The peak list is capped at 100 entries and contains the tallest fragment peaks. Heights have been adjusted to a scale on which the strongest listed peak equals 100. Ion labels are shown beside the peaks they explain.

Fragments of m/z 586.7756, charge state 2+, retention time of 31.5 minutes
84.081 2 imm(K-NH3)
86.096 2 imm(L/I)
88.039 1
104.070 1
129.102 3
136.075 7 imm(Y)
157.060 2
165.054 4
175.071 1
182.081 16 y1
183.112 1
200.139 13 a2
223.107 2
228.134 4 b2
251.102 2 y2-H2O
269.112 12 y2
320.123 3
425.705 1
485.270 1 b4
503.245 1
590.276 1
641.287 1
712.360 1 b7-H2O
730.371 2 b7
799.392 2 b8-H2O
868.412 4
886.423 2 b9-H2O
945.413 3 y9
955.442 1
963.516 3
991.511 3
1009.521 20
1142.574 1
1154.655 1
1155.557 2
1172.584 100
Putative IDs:
* NIKETGSSSSY [99%]
Calculated mass: 1171.5357 Da
Mass error: +0.8 ppm
Matched intensity: 30%
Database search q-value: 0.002
Order not shown by the fragments: N1-I2, K3-E4, T5-S7

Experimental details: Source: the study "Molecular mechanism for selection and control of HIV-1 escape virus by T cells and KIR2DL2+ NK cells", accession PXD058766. Species in the dataset: Homo sapiens and Human immunodeficiency virus 1. The sample: strain: CD4.221-C*12:02; material: B lymphoblastoid cells; treatment: HIV-1 NL4-3 infection; genotype: virus wild type; time: 3 days post infection; extract: HLA class I peptides (W6/32 immunoprecipitation); fraction: even fraction pool. Data were acquired on peptides that had not been treated with a protease. Instrument = Q Exactive HF.